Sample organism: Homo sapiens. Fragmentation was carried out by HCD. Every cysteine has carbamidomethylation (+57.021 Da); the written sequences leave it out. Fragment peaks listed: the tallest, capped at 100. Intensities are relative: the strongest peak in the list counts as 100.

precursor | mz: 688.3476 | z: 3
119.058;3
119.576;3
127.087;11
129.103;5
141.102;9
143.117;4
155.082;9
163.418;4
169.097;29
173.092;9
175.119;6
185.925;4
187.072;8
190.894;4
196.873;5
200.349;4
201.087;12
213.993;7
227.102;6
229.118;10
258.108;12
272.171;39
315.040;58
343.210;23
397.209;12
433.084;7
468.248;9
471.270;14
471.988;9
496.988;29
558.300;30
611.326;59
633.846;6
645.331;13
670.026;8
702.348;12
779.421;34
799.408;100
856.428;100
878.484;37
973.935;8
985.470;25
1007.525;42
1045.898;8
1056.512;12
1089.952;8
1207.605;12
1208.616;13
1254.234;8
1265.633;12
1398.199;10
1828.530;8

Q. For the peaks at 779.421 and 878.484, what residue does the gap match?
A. For a gap of 99.063, the match is valine (V), with residue mass 99.068.

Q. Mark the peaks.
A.
mz,ion
175.119,y1
272.171,y2
343.210,y3
471.270,y4
558.300,y5
645.331,y6
702.348,y7
799.408,y8
856.428,y9
985.470,y10
1056.512,y11
611.326,b6
779.421,b8
878.484,b9
1007.525,b10
1207.605,b12
127.087,int. GP-CO
141.102,int. AP-CO
155.082,int. GP
169.097,int. AP
173.092,int. EA-CO
187.072,int. EG
201.087,int. EA
229.118,int. VE
258.108,int. AEG
397.209,int. PAVE
468.248,int. PAVEA
1208.616,b12 isotope

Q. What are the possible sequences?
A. RPSQAAPAVEAEGPGSSQAPR, firm

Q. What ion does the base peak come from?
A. Identity of m/z 856.428: y9 - the last 9 residues (GPGSSQAPR), charge 1+.